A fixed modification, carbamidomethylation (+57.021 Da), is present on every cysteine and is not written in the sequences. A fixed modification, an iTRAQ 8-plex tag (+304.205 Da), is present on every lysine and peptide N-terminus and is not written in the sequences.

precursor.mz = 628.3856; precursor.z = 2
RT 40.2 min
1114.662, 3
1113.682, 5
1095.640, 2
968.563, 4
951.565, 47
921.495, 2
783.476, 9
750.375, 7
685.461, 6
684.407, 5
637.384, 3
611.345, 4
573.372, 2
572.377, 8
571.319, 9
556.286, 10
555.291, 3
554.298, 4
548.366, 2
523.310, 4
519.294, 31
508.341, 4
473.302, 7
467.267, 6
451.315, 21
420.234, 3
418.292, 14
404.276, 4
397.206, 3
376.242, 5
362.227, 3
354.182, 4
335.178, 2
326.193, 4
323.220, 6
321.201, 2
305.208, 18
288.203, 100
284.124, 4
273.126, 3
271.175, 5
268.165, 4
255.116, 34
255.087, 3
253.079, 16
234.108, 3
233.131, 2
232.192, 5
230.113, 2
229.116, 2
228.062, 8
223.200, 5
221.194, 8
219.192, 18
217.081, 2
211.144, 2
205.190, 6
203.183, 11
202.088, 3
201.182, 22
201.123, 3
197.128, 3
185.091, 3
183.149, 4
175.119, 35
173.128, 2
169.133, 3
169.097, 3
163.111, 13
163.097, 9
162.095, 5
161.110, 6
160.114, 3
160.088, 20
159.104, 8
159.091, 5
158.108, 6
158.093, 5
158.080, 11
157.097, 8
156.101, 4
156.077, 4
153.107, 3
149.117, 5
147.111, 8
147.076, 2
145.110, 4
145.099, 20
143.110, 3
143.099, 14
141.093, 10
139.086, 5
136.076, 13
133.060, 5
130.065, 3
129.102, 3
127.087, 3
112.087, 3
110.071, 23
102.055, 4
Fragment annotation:
Imm-R-NH3	112.087
y1-NH3	158.093
y1	175.119
y2-NH3	271.175
int. PAD	284.124
y2	288.203
int. LPAD	397.206
b2	473.302
y5-NH3	554.298
y5	571.319
b3	572.377
y6	684.407
b4	685.461
y7	783.476
b7	968.563
Peptide candidates:
1. PAVLPADLR (prob. 0.98)
Modifications: only the fixed ones; Formula: C50[13C]7H98N15[15N]O15; Precursor error: -2.9 ppm; Explained intensity: 25%; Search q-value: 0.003; Species: Penaeus vannamei; Order not shown by the fragments: P1-A2, P5-D7

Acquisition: Material from Penaeus vannamei was analysed. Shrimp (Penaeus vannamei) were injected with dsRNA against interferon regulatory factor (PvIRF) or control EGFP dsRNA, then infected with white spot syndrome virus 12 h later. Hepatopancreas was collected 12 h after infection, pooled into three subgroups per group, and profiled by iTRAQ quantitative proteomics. Enzyme used for proteolysis: trypsin. The instrument in this experiment was Q Exactive HF.